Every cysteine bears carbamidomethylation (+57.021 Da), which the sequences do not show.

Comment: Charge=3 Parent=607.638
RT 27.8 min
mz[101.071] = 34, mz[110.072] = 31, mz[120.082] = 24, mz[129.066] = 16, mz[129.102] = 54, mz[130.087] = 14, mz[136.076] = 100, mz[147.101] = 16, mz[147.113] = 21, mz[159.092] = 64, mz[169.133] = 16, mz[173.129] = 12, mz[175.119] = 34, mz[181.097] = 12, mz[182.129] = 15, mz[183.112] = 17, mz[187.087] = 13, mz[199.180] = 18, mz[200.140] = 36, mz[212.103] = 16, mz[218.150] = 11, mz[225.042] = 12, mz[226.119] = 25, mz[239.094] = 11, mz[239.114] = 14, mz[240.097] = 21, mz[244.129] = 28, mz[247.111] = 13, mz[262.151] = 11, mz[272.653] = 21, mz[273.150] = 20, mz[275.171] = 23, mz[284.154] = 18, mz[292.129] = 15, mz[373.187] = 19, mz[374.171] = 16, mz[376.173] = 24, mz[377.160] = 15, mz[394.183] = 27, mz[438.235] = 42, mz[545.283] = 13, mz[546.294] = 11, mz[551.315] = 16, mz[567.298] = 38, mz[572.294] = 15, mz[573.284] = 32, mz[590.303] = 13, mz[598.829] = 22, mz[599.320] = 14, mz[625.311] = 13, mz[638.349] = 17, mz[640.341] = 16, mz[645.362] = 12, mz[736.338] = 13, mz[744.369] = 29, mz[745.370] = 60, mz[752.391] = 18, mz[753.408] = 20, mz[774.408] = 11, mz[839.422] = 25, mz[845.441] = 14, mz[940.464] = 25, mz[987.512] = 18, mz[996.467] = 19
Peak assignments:
147.113 y1 +K
218.150 y2 +A
275.171 y3 +G
438.235 y4 +Y
551.315 y5 +I
638.349 y6 +S
752.391 y7 +N
839.422 y8 +S
940.464 y9 +T
394.183 b3 +QQH
590.303 b5 +PV
129.102 y1-H2O
130.087 y1-NH3
200.140 y2-H2O
239.114 b2-H2O
240.097 b2-NH3
376.173 b3-H2O
377.160 b3-NH3
572.294 b5-H2O
573.284 b5-NH3
736.338 b6-NH3
101.071 a1
292.129 internal YGA
110.072 immonium H
136.076 immonium Y
ID: QQHPVYQTSNSIYGAK (0.99)
Mods: none
Formula: C80H121N23O26
Share of listed intensity explained: 46%
Bonds covered: 11 of 15
Source protein: Uncharacterized protein (CHLRE_12g485000v5, A8JHR6)
Protein's organism: Chlamydomonas reinhardtii
Neutral mass: 1819.892 Da

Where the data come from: Organism: Chlamydomonas reinhardtii. The sample: strain: 21gr (CC-1690, mt+); genotype: wild type; material: cilia. The sample was digested using trypsin. Acquired on Q Exactive HF with HCD.